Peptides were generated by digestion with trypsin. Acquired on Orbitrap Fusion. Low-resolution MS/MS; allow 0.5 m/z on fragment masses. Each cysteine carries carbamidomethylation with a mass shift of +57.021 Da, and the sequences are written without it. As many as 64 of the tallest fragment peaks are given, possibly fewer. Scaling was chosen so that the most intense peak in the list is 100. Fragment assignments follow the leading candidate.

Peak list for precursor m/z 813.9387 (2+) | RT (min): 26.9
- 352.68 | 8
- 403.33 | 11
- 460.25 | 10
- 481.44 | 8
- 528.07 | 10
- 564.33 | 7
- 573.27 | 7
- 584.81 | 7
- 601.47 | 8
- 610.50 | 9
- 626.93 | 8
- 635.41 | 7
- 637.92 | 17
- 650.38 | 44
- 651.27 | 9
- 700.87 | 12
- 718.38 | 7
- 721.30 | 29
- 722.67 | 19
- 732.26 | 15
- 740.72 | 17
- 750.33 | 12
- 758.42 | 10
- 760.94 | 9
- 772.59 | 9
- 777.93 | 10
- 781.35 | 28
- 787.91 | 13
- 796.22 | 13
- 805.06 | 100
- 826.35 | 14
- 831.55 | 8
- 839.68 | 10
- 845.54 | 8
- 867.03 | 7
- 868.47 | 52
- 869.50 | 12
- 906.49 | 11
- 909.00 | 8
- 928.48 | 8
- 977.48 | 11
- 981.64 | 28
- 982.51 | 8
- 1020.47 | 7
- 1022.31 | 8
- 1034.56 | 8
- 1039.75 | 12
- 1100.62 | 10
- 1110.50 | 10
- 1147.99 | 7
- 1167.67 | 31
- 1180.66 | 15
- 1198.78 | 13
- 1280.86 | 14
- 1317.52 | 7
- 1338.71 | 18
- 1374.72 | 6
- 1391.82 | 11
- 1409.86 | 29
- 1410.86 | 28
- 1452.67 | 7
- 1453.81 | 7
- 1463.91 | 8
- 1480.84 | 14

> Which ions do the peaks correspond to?
y4 at 460.25, y6 +EE at 718.38, y7 +L at 831.55, y8 +P at 928.48, y11 +GGR at 1198.78, b11 at 1167.67, b12 +L at 1280.86, b13 +E at 1409.86, b14 +A at 1480.84, y11-H2O at 1180.66, b10-H2O at 1020.47, b13-H2O at 1391.82, b14-NH3 at 1463.91, precursor-H2O++ at 805.06

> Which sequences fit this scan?
ESLVGGRPLEELEAK
Assignment confidence: 99%